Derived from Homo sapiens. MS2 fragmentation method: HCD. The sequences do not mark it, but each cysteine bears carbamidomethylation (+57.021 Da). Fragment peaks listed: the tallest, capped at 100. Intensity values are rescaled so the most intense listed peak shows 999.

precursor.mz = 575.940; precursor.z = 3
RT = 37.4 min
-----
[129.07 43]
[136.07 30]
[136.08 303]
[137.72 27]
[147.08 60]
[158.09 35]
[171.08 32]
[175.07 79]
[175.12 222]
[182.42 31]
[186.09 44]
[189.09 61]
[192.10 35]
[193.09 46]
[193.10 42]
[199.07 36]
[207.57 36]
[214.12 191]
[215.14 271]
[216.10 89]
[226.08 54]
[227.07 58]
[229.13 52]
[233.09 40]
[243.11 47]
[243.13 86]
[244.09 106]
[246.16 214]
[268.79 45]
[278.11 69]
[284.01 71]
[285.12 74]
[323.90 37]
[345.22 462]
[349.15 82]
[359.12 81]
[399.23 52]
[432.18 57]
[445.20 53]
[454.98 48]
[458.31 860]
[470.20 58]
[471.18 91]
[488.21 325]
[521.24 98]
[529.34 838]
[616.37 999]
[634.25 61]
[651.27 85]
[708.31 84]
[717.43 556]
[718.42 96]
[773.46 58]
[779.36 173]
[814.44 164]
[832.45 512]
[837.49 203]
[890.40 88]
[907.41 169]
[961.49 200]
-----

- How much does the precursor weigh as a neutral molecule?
  Neutral mass: 1724.798 Da; formula: (m/z − 1.00728) × 3.

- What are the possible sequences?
  SSQNAYNEDTSALVAR (confidence 0.90)

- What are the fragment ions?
  136.08 -> Y immonium; 147.08 -> a2; 158.09 -> y1-17; 171.08 -> int. TS-18; 175.07 -> b2; 175.12 -> y1; 186.09 -> int. NA; 189.09 -> int. TS; 216.10 -> int. SQ; 226.08 -> int. NE-18; 229.13 -> y2-17; 243.11 -> int. QN; 244.09 -> int. NE; 246.16 -> y2; 278.11 -> int. YN; 285.12 -> b3-18; 345.22 -> y3; 349.15 -> int. NAY; 359.12 -> int. NED; 458.31 -> y4; 470.20 -> b5-18; 471.18 -> b5-17; 488.21 -> b5; 529.34 -> y5; 616.37 -> y6; 634.25 -> b6-17; 651.27 -> b6; 717.43 -> y7; 814.44 -> y8-18; 832.45 -> y8; 961.49 -> y9

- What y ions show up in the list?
  y1, y2, y3, y4, y5, y6, y7, y8 and y9.

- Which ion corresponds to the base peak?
  mz=616.37; ion=y6; description=the last 6 residues (SALVAR), charge 1+

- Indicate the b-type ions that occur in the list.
  b2, b5 and b6.